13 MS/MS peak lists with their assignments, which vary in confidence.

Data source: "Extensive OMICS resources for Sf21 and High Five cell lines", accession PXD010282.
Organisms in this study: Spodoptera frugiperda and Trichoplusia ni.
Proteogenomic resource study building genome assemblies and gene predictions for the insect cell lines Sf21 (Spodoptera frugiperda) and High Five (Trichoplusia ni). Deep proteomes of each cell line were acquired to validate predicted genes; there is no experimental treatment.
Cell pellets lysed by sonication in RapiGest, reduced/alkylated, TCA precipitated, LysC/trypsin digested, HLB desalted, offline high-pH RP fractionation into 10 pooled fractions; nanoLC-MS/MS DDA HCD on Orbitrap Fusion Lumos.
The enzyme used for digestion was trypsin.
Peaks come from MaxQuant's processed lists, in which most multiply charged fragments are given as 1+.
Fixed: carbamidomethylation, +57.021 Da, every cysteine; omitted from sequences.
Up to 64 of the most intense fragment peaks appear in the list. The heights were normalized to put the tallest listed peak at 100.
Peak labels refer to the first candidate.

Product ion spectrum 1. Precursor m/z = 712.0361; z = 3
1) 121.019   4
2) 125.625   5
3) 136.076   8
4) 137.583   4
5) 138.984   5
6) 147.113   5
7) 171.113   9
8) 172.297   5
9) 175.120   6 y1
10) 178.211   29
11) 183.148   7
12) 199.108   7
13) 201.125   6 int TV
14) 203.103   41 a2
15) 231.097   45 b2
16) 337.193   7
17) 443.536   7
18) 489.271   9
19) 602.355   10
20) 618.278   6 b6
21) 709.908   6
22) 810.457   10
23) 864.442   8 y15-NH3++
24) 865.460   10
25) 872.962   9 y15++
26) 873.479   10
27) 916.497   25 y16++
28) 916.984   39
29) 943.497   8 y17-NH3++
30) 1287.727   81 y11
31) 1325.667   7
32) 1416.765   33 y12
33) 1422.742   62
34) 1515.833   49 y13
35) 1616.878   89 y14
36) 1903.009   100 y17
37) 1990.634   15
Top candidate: TEASQTVEPITFSSVPQRR via the M+1 peak, strong
Modifications: none
Elemental formula: C91H149N27O32
Calculated monoisotopic mass: 2132.0862 Da
Backbone bonds with an ion: 8 of 18
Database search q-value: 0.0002
Species: Trichoplusia ni
Observed mass: 2133.086 Da (M+1 peak)

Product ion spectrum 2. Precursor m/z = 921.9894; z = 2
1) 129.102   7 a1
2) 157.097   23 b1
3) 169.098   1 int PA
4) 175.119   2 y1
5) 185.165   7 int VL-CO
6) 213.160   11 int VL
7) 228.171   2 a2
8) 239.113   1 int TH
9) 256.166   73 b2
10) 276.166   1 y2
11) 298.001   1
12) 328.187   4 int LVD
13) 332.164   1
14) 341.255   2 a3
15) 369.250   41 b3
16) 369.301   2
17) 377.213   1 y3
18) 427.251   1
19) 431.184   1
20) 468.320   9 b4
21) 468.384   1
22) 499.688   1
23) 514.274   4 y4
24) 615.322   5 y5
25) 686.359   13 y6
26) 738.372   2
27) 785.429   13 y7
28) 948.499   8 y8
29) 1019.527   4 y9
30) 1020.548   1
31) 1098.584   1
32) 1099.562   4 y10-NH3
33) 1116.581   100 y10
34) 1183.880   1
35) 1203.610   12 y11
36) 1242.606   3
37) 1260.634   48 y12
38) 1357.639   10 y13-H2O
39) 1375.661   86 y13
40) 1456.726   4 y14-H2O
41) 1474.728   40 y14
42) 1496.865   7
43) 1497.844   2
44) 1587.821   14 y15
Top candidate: [Carbamyl]-LVLVDGSPAYVATHTTR, strong
Modifications: carbamylation on the N-terminus
Elemental formula: C81H131N23O26
Calculated monoisotopic mass: 1841.9636 Da
Mass error: +0.4 ppm
Backbone bonds with an ion: 16 of 16
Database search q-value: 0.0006
Observed mass: 1841.964 Da

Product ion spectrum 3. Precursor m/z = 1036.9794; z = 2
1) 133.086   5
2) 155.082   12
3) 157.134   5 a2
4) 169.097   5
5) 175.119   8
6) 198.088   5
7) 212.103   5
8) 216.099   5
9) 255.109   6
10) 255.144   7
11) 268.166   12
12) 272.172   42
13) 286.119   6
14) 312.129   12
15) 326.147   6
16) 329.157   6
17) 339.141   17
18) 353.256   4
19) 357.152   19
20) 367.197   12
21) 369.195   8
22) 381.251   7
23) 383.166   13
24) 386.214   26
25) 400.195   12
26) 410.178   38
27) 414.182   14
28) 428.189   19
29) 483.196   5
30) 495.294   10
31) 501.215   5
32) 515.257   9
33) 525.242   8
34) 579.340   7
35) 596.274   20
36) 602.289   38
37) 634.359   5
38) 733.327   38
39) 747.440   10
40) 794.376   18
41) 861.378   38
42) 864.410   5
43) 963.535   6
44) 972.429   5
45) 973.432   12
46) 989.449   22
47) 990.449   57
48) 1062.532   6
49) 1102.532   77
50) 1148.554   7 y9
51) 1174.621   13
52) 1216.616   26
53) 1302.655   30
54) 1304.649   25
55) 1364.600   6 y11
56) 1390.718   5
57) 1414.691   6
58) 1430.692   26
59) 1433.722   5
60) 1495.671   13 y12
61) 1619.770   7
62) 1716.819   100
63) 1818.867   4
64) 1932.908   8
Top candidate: ALQTYMTDLQNWEAEMK via the M+1 peak, weak; alternatively GPSDAEDSYHSPFRHRSK, very weak
Observed mass: 2071.944 Da (M+1 peak)

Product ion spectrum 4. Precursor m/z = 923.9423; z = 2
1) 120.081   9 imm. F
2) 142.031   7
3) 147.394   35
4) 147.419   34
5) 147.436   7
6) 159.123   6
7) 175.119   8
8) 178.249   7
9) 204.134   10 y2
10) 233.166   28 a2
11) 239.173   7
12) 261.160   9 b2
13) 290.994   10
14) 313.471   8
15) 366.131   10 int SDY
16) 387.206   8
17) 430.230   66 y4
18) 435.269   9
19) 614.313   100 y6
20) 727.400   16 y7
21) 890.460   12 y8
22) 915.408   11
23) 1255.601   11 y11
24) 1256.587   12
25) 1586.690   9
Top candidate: IFGCLSDYYLPSPEGK via the M+1 peak, strong
Modifications: only the fixed ones
Elemental formula: C85H124N18O26S
Calculated monoisotopic mass: 1844.8655 Da
Backbone bonds with an ion: 7 of 15
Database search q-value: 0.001
Species: Trichoplusia ni
Observed mass: 1845.870 Da (M+1 peak)

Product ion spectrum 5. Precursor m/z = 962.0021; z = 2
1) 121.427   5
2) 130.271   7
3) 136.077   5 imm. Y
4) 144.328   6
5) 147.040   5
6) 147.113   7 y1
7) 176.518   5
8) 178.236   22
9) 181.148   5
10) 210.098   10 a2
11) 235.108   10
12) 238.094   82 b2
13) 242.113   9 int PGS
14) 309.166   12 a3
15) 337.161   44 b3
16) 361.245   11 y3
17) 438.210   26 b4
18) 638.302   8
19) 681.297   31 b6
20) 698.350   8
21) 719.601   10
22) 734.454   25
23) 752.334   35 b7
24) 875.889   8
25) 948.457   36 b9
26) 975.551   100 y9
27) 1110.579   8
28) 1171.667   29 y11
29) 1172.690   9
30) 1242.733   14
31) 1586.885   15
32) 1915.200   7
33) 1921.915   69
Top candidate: [Carbamyl]-GHVTQDAPVPGSPLYTIK, strong
Modifications: carbamylation on the N-terminus
Elemental formula: C86H135N23O27
Calculated monoisotopic mass: 1921.9898 Da
Mass error: -0.1 ppm
Backbone bonds with an ion: 8 of 17
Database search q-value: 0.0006
Observed mass: 1921.990 Da

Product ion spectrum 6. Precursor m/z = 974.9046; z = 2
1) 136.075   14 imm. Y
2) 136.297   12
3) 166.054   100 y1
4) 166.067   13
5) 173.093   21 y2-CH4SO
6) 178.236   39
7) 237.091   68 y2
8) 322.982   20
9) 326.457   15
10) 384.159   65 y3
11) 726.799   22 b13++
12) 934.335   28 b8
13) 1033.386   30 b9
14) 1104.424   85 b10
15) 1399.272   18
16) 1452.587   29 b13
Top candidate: YSHDSDNDVAYNAIFAM[Oxidation], strong
Modifications: oxidation on M17
Elemental formula: C84H117N21O31S
Calculated monoisotopic mass: 1947.7945 Da
Mass error: +0.1 ppm
Backbone bonds with an ion: 7 of 16
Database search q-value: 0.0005
Observed mass: 1947.795 Da

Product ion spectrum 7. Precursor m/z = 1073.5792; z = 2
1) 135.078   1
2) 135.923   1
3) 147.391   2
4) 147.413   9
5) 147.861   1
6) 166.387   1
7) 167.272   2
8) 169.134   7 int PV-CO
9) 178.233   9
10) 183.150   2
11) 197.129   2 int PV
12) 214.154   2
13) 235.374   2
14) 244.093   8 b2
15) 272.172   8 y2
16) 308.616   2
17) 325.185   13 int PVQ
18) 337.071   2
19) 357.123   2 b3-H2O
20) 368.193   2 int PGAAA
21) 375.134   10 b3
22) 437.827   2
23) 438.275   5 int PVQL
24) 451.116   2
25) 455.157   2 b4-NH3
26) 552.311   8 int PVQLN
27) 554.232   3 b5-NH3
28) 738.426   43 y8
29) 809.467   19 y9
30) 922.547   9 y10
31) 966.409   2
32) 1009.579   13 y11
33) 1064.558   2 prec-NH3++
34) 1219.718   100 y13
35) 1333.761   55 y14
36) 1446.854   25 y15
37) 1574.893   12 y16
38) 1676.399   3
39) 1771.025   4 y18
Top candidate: QDMPVQLNPLSLAPGAAAVPR via the M+1 peak, very strong
Modifications: none
Elemental formula: C94H157N27O28S
Calculated monoisotopic mass: 2144.1412 Da
Backbone bonds with an ion: 11 of 20
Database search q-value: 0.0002
Species: Trichoplusia ni
Observed mass: 2145.144 Da (M+1 peak)

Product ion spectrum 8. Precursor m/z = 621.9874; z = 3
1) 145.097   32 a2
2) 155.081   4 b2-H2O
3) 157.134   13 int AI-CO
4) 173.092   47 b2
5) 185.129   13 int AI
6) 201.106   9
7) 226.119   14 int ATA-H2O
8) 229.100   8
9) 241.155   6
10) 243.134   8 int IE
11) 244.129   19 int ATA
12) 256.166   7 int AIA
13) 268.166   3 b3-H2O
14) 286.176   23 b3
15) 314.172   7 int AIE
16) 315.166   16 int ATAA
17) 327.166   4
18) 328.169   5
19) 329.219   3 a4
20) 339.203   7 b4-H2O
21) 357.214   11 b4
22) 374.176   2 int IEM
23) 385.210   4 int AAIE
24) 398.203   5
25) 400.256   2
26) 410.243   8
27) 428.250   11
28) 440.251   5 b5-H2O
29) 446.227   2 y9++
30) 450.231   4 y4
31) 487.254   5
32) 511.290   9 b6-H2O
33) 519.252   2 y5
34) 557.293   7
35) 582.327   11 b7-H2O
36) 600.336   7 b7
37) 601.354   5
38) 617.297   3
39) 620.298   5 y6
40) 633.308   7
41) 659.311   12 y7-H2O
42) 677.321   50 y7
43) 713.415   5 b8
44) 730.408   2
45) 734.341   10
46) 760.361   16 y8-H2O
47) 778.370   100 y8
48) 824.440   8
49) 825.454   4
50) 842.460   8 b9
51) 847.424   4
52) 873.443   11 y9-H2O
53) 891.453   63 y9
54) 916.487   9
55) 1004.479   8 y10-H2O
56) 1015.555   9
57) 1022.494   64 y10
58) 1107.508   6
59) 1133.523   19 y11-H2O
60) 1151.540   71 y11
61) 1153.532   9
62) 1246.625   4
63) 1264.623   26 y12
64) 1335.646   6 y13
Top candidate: TAIATAAIEMLTGTS[Dehydrated]STSR, weak; alternatively TAIATAAIEMLTGT[Dehydrated]SSTSR, very weak; alternatively TAIATAAIEMLTGTSST[Dehydrated]SR, very weak
Observed mass: 1862.940 Da

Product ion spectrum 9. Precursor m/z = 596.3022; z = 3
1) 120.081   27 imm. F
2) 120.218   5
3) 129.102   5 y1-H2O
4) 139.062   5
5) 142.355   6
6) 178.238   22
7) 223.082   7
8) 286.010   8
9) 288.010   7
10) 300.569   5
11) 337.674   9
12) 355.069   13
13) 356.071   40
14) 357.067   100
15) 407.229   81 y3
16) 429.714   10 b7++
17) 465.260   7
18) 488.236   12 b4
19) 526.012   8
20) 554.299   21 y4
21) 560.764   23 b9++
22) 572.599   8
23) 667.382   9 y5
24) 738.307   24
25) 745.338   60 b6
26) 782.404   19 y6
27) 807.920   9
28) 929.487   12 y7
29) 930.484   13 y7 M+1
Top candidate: [Carbamyl]-AVHHQELFDLFPYK, moderate
Observed mass: 1785.885 Da

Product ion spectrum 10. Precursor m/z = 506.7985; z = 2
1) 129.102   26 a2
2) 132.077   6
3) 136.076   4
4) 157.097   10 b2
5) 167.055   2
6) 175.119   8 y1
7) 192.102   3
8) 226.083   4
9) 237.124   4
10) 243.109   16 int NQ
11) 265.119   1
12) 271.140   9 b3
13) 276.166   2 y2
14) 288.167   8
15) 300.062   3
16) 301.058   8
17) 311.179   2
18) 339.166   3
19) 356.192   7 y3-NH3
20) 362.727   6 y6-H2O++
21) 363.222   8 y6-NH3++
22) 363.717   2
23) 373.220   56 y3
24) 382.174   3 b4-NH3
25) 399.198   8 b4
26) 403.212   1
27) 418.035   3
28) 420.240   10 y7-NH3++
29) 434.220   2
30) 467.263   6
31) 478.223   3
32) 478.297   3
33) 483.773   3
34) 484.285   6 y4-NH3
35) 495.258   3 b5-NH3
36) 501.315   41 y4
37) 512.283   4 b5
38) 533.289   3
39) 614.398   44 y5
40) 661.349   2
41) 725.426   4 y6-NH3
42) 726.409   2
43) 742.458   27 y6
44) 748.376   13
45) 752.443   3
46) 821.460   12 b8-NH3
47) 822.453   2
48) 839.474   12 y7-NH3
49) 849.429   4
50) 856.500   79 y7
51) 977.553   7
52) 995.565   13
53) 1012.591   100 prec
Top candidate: GVNQLKPTR, very strong
Modifications: none
Elemental formula: C43H77N15O13
Calculated monoisotopic mass: 1011.5825 Da
Mass error: -0.1 ppm
Backbone bonds with an ion: 7 of 8
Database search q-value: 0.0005
Observed mass: 1011.582 Da

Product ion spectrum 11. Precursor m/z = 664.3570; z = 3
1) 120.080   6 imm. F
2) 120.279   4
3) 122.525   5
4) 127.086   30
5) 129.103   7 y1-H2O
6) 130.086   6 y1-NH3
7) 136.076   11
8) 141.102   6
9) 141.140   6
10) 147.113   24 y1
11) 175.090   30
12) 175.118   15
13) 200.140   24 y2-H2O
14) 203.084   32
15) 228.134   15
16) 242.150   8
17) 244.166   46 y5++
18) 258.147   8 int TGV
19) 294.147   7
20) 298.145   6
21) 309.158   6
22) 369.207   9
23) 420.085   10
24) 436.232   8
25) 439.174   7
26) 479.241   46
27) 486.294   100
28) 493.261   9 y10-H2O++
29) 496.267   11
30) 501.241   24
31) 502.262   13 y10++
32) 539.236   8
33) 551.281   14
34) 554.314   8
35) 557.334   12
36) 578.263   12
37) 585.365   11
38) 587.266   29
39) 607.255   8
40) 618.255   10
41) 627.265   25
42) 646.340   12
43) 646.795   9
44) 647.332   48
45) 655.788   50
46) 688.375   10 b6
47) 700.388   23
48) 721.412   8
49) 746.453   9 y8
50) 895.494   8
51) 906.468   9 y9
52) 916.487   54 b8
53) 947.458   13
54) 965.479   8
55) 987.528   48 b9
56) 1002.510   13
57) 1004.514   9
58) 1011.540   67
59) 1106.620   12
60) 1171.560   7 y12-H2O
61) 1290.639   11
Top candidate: GFDRVLLDAPCTGTGVIAK via the M+1 peak, strong
Modifications: only the fixed ones
Elemental formula: C87H144N24O27S
Calculated monoisotopic mass: 1989.0353 Da
Backbone bonds with an ion: 7 of 18
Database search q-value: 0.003
Observed mass: 1990.049 Da (M+1 peak)

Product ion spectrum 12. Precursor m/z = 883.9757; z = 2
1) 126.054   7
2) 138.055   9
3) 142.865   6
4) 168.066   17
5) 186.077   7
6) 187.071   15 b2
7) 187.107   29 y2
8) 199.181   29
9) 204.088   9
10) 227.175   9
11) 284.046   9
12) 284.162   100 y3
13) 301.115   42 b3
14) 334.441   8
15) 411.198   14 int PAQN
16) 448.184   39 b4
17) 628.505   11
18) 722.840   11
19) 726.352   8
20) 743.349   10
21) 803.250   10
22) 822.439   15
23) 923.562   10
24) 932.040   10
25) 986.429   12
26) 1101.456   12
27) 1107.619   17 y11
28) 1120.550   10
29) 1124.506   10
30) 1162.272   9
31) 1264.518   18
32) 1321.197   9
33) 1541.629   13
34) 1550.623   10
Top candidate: DANFIVTAIKPAQNPPA, strong
Modifications: none
Elemental formula: C80H127N21O24
Calculated monoisotopic mass: 1765.9363 Da
Mass error: +0.3 ppm
Backbone bonds with an ion: 6 of 16
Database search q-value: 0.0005
Species: Trichoplusia ni
Observed mass: 1765.937 Da

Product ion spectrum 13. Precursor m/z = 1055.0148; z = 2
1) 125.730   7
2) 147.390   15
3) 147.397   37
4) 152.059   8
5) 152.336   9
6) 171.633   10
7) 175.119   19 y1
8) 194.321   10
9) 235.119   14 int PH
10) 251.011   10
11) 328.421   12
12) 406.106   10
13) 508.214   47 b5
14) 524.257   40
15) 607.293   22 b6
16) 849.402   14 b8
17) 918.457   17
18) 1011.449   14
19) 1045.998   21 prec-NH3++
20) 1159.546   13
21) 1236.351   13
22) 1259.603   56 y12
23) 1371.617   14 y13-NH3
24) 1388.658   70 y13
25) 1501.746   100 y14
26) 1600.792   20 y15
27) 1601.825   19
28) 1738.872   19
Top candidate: GESPHVLETGTYGQTAHAPR via the M+1 peak, strong
Modifications: none
Elemental formula: C90H138N28O31
Calculated monoisotopic mass: 2107.0083 Da
Backbone bonds with an ion: 5 of 19
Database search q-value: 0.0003
Species: Trichoplusia ni
Observed mass: 2108.015 Da (M+1 peak)